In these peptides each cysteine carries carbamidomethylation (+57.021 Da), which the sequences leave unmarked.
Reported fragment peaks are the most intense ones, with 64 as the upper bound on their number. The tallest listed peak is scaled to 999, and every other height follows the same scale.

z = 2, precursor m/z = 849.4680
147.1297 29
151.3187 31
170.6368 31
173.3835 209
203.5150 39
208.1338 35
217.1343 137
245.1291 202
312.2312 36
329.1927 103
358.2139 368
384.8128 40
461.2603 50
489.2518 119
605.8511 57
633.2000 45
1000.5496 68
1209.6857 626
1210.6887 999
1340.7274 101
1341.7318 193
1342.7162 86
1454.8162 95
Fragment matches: y3 (329.1927) | y11 (1209.6857) | y12 (1340.7274) | b2 (245.1291) | b3 (358.2139) | b4 (489.2518) | a2 (217.1343) | a4 (461.2603)
Suggested sequence: PFLMPIEDVLTIPGR
Match confidence: very likely
Next best: nothing close
Modifications: none; Formula: C79H128N18O21S; Share of listed intensity explained: 46%; Backbone bonds with an ion: 4 of 14; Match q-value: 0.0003; Taxon: Ferrimicrobium acidiphilum; Neutral mass: 1696.921 Da; Order taken from the database: P1-F2, P5-I12, P13-R15

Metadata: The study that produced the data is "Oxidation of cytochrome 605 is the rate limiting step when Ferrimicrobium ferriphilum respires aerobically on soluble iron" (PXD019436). The sample is from Ferrimicrobium acidiphilum DSM 19497. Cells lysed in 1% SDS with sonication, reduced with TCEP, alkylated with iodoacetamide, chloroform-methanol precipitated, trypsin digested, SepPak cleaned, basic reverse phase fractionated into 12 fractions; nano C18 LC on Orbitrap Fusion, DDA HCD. The peptides come from proteins digested with trypsin. Recorded with HCD fragmentation (instrument: Orbitrap Fusion).